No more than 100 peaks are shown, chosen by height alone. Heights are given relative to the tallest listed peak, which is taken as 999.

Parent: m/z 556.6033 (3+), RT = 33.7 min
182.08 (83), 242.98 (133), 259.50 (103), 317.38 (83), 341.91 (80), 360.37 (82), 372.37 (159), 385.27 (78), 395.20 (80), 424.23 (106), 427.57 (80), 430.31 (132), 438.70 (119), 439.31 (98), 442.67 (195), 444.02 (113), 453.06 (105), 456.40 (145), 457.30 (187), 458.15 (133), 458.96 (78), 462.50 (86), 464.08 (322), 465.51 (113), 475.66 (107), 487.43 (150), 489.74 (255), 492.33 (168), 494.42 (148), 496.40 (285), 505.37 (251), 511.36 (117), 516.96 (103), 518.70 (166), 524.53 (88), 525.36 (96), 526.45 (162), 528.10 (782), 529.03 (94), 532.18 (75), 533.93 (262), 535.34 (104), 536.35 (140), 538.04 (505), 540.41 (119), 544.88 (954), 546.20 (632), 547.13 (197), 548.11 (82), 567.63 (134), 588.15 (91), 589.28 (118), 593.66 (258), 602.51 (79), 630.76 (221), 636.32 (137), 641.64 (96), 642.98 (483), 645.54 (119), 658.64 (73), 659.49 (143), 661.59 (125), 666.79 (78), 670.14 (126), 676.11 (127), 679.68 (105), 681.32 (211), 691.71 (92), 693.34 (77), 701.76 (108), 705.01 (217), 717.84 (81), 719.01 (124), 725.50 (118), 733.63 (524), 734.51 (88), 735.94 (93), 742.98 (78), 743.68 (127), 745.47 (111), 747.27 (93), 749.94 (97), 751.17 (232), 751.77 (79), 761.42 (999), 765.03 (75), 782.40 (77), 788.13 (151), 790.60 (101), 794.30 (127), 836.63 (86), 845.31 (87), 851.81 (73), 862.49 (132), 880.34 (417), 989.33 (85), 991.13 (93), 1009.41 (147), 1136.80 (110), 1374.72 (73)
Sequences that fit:
1. QTC[Carbamidomethyl]GVLEEDTAFGIK - very strong
Modifications: carbamidomethylation on C3
Formula: C71H114N18O26S
Error: +0.5 ppm
Share of listed intensity explained: 29%
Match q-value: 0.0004
Protein's organism: Anaerotignum neopropionicum
Residues the ladder does not order: Q1-V5
Peak assignments: 464.08 -> y4; 505.37 -> y9++; 528.10 -> b5-H2O; 529.03 -> b5-H2O M+1; 535.34 -> y5; 546.20 -> b5; 547.13 -> b5 M+1; 636.32 -> y6; 676.11 -> b12++; 705.01 -> b13++; 751.17 -> y7; 761.42 -> b14++; 788.13 -> b7; 880.34 -> y8; 1009.41 -> y9

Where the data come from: Organisms in this study: Acetobacterium wieringae and Anaerotignum neopropionicum DSM 3847. Sample details: strain: Acetobacterium wieringae strain JM + Anaerotignum neopropionicum DSM 3847; material: cell pellet; treatment: carbon monoxide with 20 mM acetate; medium: basal medium with 1 mM formate, 0.1 g/L yeast extract, 20 mM acetate, CO/N2/CO2 (50:30:20) headspace; time: day 15; extract: SDS lysate, in-gel trypsin digest; fraction: gel slice 1. Cleavage enzyme: trypsin. Mass spectrometer LTQ Orbitrap, fragmentation CID. Expect fragment mass errors of up to 0.5 m/z.